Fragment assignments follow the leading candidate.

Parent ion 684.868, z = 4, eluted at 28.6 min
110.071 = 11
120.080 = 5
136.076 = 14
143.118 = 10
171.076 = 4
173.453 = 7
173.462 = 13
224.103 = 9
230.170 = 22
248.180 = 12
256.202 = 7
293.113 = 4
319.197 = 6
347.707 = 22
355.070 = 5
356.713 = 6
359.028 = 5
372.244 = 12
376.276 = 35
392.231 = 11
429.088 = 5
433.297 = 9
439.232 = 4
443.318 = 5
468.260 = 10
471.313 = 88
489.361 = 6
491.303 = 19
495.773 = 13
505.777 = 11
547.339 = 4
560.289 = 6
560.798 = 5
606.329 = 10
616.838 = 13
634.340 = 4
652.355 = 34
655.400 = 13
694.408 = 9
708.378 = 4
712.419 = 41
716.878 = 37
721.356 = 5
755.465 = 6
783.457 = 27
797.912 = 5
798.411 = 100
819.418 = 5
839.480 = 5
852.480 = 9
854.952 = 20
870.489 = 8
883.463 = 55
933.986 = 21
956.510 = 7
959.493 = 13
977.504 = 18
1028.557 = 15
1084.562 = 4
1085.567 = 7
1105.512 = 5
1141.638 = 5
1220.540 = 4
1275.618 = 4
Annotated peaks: y1 +K[TMT6plex] (376.276), y2 +D (491.303), y3 +N[Deamidated] (606.329), y4 +D (721.356), y5^2 +R (439.232), y6^2 +L (495.773), y8^2 +LE (616.838), y9^2 +A (652.355), y10^2 +E (716.878), y11^2 +Y (798.411), y12^2 +I (854.952), y13^2 +G (883.463), y14^2 +T (933.986), y15^2 +S (977.504), b2 +[TMT6plex]-AA (372.244), b3 +V (471.313), b5 +PS (655.400), b6 +G (712.419), b7 +A (783.457), b8 +S (870.489), b10 +TG (1028.557), b11 +I (1141.638), b6-18 (694.408), b8-18 (852.480), a3 (443.318), a7 (755.465), internal-YE (293.113), immonium Y (136.076), intact tag (230.170)
ID: [TMT6plex]-AAVPSGASTGIYEALELRDN[Deamidated]DK[TMT6plex]
Confidence: very strong, 99%
Competing matches: none
Mods: a TMT 6/10/11-plex tag on the N-terminus, deamidation on N20 and a TMT 6/10/11-plex tag on K22 | Chemical formula: C113[13C]8H196N28[15N]2O41 | Calculated monoisotopic mass: 2735.4383 Da | Share of listed intensity explained: 72% | Bonds covered: 18 of 21 | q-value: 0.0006 | Protein: Alpha-enolase (ENO1, P06733) | Neutral mass: 2735.443 Da | Order taken from the database: A1-A2, P4-S5, L15-E16

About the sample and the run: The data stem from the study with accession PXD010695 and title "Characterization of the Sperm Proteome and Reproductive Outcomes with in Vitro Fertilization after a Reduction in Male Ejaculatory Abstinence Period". organism=Homo sapiens. Conditions of this sample: material: sperm from semen; clinical group: normal. Digestion of the proteins employed trypsin. Which instrument and fragmentation? Orbitrap Fusion and HCD.